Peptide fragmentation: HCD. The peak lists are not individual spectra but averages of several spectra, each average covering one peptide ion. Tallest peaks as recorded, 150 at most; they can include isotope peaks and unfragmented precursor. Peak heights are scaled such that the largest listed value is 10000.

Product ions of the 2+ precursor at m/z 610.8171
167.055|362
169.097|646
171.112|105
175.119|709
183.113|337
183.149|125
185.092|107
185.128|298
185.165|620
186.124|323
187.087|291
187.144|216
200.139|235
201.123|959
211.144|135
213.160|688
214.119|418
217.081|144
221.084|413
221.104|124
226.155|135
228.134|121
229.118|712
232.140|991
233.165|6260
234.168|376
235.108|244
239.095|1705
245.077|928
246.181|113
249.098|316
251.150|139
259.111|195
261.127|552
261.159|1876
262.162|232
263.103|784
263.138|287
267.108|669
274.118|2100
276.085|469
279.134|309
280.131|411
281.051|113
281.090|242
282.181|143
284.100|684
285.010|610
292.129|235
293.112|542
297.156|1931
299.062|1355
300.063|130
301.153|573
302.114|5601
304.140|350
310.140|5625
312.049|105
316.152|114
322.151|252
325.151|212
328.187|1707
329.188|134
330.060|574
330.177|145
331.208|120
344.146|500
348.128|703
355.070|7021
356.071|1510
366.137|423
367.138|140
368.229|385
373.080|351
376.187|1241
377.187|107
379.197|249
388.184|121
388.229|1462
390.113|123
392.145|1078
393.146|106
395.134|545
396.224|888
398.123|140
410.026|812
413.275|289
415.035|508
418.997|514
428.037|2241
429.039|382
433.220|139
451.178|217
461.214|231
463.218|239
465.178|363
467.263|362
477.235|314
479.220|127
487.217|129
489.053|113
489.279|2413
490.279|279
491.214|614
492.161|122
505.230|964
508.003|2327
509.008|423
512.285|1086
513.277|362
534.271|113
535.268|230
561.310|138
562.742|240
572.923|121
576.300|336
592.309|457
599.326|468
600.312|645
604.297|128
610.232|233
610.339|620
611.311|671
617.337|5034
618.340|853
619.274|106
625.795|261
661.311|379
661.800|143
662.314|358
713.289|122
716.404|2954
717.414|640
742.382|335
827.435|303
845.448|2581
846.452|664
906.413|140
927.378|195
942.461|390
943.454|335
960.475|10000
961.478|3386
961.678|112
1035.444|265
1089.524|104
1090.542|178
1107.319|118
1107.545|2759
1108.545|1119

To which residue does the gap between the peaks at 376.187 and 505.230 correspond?
Gap: 129.043 | Match: glutamate (E) | Residue mass: 129.043

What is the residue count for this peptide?
Residue count: 11.

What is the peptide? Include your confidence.
IFDEVQTGVGR
Estimated confidence: very high, 99%

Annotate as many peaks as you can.
175.119: y1 | 214.119: internal GVG | 232.140: y2 | 233.165: a2 | 234.168: a2 isotope | 261.159: b2 | 262.162: b2 isotope | 331.208: y3 | 344.146: internal DEV | 376.187: b3 | 377.187: b3 isotope | 388.229: y4 | 392.145: internal FDE | 393.146: internal FDE isotope | 477.235: a4 | 487.217: b4-H2O | 489.279: y5 | 490.279: y5 isotope | 491.214: internal FDEV | 505.230: b4 | 576.300: a5 | 599.326: y6-H2O | 600.312: y6-NH3 | 604.297: b5 | 617.337: y6 | 618.340: y6 isotope | 716.404: y7 | 717.414: y7 isotope | 827.435: y8-H2O | 845.448: y8 | 846.452: y8 isotope | 942.461: y9-H2O | 943.454: y9-H2O isotope | 960.475: y9 | 961.478: y9 isotope | 1089.524: y10-H2O | 1107.545: y10 | 1108.545: y10 isotope

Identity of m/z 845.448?
The peak at m/z 845.448 is assigned to y8, which represents the last 8 residues (EVQTGVGR), charge 1+.

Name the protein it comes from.
Succinylornithine transaminase (astC, P77581), residues 221 to 231.